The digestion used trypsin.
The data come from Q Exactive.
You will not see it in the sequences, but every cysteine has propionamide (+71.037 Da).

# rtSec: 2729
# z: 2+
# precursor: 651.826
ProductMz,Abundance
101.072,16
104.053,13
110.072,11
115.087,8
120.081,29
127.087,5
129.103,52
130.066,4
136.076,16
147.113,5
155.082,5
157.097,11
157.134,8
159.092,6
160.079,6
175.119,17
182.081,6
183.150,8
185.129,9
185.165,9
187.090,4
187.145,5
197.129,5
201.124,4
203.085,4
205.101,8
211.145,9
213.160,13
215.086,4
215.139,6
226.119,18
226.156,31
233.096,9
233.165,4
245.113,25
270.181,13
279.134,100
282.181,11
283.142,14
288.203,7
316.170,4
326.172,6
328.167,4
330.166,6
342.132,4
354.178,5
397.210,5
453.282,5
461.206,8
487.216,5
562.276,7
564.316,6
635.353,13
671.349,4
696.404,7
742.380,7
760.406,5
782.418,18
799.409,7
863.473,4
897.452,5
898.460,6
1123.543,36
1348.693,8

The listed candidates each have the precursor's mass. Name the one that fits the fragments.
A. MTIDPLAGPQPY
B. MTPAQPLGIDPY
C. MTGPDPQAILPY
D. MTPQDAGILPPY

Option A. Matches among the b and y ions: 7 for A, 3 for B, 3 for C and 3 for D.

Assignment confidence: 99%
Interpreted peaks: 101.07 (Imm-Q) | 104.05 (Imm-M) | 136.08 (Imm-Y) | 182.08 (y1) | 205.10 (a2) | 215.09 (b2-H2O) | 226.12 (internal AGP) | 233.10 (b2) | 279.13 (y2) | 282.18 (internal PLA) | 283.14 (internal GPQ) | 326.17 (internal IDP) | 328.17 (b3-H2O) | 330.17 (internal TID) | 354.18 (internal AGPQ) | 397.21 (internal DPLA) | 461.21 (b4) | 487.22 (y4-NH3) | 564.32 (internal PLAGPQ) | 671.35 (b6) | 742.38 (b7) | 799.41 (b8)